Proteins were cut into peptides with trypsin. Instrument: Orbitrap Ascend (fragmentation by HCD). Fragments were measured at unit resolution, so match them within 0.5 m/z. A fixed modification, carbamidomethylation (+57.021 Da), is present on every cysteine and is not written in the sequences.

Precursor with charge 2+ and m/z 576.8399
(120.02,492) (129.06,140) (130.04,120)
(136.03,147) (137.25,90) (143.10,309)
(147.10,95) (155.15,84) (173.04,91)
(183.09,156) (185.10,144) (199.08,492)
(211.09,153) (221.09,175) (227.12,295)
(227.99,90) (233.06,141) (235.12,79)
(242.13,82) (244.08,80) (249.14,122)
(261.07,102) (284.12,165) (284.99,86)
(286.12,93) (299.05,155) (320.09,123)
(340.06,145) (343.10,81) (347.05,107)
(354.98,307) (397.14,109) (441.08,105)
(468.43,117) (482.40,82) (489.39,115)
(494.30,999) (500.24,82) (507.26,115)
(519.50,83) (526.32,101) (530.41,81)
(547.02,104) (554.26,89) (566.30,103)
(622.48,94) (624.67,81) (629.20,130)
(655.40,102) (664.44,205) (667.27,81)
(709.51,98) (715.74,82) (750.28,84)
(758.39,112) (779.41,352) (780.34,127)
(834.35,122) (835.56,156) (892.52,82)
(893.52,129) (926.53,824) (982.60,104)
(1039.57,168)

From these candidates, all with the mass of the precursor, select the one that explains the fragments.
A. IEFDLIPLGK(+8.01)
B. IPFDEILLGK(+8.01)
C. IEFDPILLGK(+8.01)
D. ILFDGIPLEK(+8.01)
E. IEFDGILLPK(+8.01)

Option D: ILFDGIPLEK(+8.01). Number of matched b and y ions: 2 for A, 4 for B, 3 for C, 10 for D and 2 for E.

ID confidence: confident
Annotation:
  155.15 y1
  284.12 y2
  397.14 y3
  494.30 y4
  664.44 y6
  779.41 y7
  926.53 y8
  1039.57 y9
  227.12 b2
  489.39 b4
  199.08 a2
  120.02 imm F
  780.34 y7 M+1